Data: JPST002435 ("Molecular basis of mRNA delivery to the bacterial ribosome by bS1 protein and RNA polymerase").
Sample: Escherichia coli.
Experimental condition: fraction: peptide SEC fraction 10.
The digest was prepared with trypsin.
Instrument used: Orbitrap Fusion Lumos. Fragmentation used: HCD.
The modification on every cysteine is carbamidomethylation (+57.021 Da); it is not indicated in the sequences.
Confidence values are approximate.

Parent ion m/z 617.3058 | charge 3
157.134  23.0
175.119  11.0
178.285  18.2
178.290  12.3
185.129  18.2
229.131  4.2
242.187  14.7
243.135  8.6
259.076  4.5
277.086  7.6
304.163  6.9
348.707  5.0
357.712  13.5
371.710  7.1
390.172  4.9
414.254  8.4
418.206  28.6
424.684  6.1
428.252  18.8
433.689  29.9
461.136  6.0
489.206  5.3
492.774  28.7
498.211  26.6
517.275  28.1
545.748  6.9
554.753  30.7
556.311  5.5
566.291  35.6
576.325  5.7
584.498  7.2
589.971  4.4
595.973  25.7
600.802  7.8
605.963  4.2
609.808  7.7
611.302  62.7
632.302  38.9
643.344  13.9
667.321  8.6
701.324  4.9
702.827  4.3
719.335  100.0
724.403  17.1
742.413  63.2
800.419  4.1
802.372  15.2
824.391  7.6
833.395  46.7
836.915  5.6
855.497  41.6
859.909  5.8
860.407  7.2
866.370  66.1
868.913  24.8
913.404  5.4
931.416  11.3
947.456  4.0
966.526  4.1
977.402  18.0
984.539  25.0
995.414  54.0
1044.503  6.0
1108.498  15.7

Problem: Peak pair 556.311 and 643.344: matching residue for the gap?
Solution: Between the peaks lies a gap of 87.033, matching serine (S), for which the residue mass is 87.032.

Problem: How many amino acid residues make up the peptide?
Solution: Its length is 16 residues.

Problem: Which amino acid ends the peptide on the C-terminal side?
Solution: Arginine, R.

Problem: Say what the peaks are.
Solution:
- y1, 175.119
- y2, 304.163
- y3, 418.206
- y4, 517.275
- y5, 632.302
- y6, 719.335
- y7, 866.370
- y7^2, 433.689
- y8, 995.414
- y8^2, 498.211
- y9, 1108.498
- y9^2, 554.753
- y14^2, 833.395
- y15^2, 868.913
- b2, 185.129
- b4, 428.252
- b5, 556.311
- b6, 643.344
- b7, 742.413
- b7^2, 371.710
- b8, 855.497
- b9, 984.539
- b9^2, 492.774
- b10^2, 566.291
- b11^2, 609.808
- b12^2, 667.321
- y6-H2O, 701.324
- y7-CH4SO, 802.372
- y7-H2O^2, 424.684
- y8-CH4SO, 931.416
- y8-H2O, 977.402
- y8-H2O^2, 489.206
- y9-CH4SO, 1044.503
- y9-H2O^2, 545.748
- y12-H2O^2, 702.827
- y14-H2O^2, 824.391
- y15-CH4SO^2, 836.915
- y15-H2O^2, 859.909
- y15-NH3^2, 860.407
- b7-H2O, 724.403
- b9-H2O, 966.526
- b11-H2O^2, 600.802
- a2, 157.134
- prec-CH4SO^3, 595.973
- prec-H2O^3, 611.302
- int(LE), 243.135
- int(EM(ox)-H2O), 259.076
- int(EM(ox)), 277.086
- int(LEM(ox)), 390.172

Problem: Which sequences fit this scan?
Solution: LADKQSVLEM(ox)SDVNER (very high)

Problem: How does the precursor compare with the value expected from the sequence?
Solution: A theoretical m/z of 617.3035 puts the error at +3.7 ppm.

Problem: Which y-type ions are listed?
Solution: y1, y2, y3, y4, y5, y6, y7, y8, y9, y14 and y15.